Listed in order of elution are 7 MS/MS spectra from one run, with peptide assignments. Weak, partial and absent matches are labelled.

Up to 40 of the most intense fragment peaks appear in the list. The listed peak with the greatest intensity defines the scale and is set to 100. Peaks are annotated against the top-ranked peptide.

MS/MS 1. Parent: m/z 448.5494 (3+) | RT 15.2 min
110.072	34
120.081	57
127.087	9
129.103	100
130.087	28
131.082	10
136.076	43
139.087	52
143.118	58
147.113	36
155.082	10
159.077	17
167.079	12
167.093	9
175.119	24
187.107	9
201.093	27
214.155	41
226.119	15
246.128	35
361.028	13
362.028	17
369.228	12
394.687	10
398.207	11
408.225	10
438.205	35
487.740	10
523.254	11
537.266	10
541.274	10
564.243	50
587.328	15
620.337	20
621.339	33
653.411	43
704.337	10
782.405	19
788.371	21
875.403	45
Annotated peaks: no assignments
Top hit: no peptide assigned

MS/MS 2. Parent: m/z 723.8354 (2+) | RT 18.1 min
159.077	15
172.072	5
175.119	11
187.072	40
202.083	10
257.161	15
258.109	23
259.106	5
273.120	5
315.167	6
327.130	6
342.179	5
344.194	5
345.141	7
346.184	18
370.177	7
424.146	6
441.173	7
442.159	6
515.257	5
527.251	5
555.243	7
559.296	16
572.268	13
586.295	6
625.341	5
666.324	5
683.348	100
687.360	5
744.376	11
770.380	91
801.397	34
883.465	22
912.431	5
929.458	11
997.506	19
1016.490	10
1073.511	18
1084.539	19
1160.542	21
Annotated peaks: a2 = 159.077; y1 = 175.119; b2 = 187.072; b3 = 258.109; internal-ASN = 273.120; internal-SNL = 315.167; b4-H2O = 327.130; b4 = 345.141; b5-H2O = 441.173; b5-NH3 = 442.159; b6-NH3 = 555.243; b6 = 572.268; y12^2 = 666.324
Top hit: DAASNLSPAQME[Carbamidomethyl]R
Reliability: uncertain, 40%
Also possible: DAASNLSPAQM[Carbamidomethyl]ER - outside chance, 35%

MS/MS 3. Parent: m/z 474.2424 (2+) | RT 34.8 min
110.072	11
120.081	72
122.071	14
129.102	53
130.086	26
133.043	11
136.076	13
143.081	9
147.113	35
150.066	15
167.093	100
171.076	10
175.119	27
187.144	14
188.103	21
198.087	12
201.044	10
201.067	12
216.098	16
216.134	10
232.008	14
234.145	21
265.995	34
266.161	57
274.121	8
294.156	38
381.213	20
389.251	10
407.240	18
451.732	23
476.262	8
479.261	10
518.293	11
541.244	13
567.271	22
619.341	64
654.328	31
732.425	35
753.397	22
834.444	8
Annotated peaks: H immonium = 110.072; F immonium = 120.081; y1-H2O = 129.102; y1-NH3 = 130.086; C(cam) immonium = 133.043; y1 = 147.113; a1 = 167.093; y2-H2O = 216.134; y2 = 234.145; a2 = 266.161; internal-LC[Carbamidomethyl] = 274.121; b2 = 294.156; y3 = 381.213; b3 = 407.240; y4 = 541.244; b4 = 567.271; y5 = 654.328; y6 = 753.397
Top hit: [Carbamidomethyl]-HVLC[Carbamidomethyl]FSK
Reliability: favoured, 70%
Also possible: H[Carbamidomethyl]VLC[Carbamidomethyl]FSK - outside chance, 20%

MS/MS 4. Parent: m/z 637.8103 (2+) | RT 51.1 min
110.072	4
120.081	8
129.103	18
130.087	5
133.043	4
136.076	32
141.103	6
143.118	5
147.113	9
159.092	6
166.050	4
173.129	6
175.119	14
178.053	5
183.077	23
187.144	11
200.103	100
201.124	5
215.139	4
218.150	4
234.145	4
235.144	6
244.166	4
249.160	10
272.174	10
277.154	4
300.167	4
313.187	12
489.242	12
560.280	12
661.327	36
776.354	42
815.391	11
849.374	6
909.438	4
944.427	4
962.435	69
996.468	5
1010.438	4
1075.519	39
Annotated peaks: F immonium = 120.081; y1-H2O = 129.103; y1-NH3 = 130.087; Y immonium = 136.076; y1 = 147.113; y2 = 234.145; a2 = 249.160; b2 = 277.154; y8 = 909.438; y9 = 996.468
Top hit: LYSPNTSFESK isolated at M+2
Reliability: uncertain, 55%
Also possible: none found

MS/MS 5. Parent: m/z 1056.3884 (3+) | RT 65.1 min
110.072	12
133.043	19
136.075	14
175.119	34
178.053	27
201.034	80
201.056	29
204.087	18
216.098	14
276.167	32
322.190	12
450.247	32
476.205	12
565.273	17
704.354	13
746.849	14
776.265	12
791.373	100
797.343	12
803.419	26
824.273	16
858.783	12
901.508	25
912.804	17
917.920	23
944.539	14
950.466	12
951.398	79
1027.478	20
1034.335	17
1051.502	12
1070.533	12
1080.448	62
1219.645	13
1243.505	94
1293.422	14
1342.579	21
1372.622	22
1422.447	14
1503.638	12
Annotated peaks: H immonium = 110.072; a1 = 133.043; Y immonium = 136.075; y1 = 175.119; y2 = 322.190; y3 = 450.247; y7^2 = 476.205; y4 = 565.273; y6 = 791.373; b15-NH3^2 = 824.273; b16^2 = 912.804; y7 = 951.398; b9 = 1034.335; y8 = 1080.448; y9 = 1243.505; b12 = 1293.422; y10 = 1342.579; b13 = 1422.447
Top hit: C[Carbamidomethyl]DGTTHC[Carbamidomethyl]SDGSDEQNC[Carbamidomethyl]VYEC[Carbamidomethyl]PEDQFR isolated at M+1
Reliability: probable, 90%
Also possible: none found
Mods: carbamidomethylation on C1, carbamidomethylation on C7, carbamidomethylation on C16 and carbamidomethylation on C20
Explained intensity: 56%
Residues the ladder does not order: C1-D9, G10-D12, Q14-C16, P21-E22

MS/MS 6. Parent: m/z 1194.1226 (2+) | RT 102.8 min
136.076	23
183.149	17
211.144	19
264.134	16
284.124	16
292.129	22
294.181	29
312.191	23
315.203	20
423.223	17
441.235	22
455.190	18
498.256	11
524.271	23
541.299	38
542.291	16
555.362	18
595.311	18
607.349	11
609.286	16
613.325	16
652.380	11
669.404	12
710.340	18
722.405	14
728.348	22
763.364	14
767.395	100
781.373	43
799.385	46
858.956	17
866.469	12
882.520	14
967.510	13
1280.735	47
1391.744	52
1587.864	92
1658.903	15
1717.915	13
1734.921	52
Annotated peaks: internal-PL-CO = 183.149; internal-PL = 211.144; b3 = 284.124; internal-PVP = 294.181; internal-PLT = 312.191; y3 = 315.203; internal-VPEP = 423.223; internal-PLTE = 441.235; b5 = 498.256; y5-NH3 = 524.271; y5 = 541.299; b6-H2O = 609.286; b7-H2O = 710.340; b7 = 728.348; y7 = 767.395; b8-H2O = 781.373; b8 = 799.385; y8 = 866.469; y9 = 967.510; y13 = 1391.744; y15 = 1587.864; y16 = 1658.903
Top hit: ADPLTETAPVPVVETVPEPEPAK isolated at M+1
Reliability: probable, 90%
Also possible: none found
Mods: none
Explained intensity: 65%
Residues the ladder does not order: A1-P3, L4-T5, E6-T7, P9-V10, P11-E14, P17-E18, P19-E20, P21-K23

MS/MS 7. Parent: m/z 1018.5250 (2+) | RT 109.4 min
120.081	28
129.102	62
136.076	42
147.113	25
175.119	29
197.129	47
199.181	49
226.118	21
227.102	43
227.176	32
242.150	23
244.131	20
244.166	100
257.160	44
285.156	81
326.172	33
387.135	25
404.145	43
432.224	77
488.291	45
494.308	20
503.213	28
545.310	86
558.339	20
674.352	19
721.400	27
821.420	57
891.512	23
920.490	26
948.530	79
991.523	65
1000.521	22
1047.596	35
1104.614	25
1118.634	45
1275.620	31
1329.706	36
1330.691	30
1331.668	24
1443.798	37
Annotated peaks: F immonium = 120.081; y1-H2O = 129.102; y1 = 147.113; a2 = 199.181; b2 = 227.176; y4 = 488.291; y5 = 545.310; y6 = 674.352; y7 = 821.420; y8 = 920.490; y9 = 991.523; y10 = 1104.614
Top hit: IITGSEDNTIAVFEGPPFK isolated at M+1
Reliability: secure, 98%
Also possible: none found
Mods: none
Explained intensity: 32%
Residues the ladder does not order: T3-T9, P16-F18

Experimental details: The sample derives from Tenebrio molitor. The peptides come from proteins digested with trypsin. Note that the data were acquired on Q Exactive HF with HCD fragmentation.